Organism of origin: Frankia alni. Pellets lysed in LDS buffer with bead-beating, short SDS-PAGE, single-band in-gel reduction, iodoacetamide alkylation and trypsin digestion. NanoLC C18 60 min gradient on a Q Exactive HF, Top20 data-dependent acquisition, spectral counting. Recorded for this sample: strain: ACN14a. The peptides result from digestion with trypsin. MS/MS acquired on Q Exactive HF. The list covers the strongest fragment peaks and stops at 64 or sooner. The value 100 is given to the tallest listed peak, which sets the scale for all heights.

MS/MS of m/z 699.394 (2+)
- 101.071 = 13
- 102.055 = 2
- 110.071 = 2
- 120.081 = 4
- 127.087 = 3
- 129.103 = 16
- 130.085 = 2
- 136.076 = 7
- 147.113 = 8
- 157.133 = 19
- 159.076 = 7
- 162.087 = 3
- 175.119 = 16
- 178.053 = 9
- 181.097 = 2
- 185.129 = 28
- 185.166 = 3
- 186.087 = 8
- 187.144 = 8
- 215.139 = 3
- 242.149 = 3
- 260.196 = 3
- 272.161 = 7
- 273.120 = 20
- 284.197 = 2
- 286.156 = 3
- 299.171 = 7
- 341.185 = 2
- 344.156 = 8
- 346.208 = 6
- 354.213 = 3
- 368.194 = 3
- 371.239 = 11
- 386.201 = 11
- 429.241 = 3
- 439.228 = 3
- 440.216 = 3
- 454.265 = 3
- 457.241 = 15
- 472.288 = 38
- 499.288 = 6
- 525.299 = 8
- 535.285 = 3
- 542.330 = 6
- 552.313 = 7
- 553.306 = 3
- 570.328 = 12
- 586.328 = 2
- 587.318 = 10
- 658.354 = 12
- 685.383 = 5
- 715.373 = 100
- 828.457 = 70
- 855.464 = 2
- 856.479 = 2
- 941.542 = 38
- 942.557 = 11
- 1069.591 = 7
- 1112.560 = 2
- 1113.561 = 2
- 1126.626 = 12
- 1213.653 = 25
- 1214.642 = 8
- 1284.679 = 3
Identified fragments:
175.119  y1 +R
371.239  y3 +PV
472.288  y4 +T
587.318  y5 +D
658.354  y6 +A
715.373  y7 +G
828.457  y8 +L
941.542  y9 +L
1069.591  y10 +Q
1126.626  y11 +G
1213.653  y12 +S
185.129  b2 +IA
272.161  b3 +S
457.241  b5 +GQ
570.328  b6 +L
354.213  y3-NH3
439.228  b5-H2O
440.216  b5-NH3
552.313  b6-H2O
157.133  a2
542.330  a6
159.076  int. AS
186.087  int. GQ
242.149  int. QL
273.120  int. SGQ
284.197  int. LLG
299.171  int. GQL
344.156  int. ASGQ
386.201  int. SGQL
101.071  imm. Q
Sequence: IASGQLLGADTPVR
Confidence: 99%
PTMs: none
Chemical formula: C60H104N18O20
Calculated monoisotopic mass: 1396.7674 Da
Backbone bonds with an ion: 11 of 13
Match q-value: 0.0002
Protein match: Malate dehydrogenase (mdh, Q0RE66)
Position in protein: 25-38
Organism: Frankia alni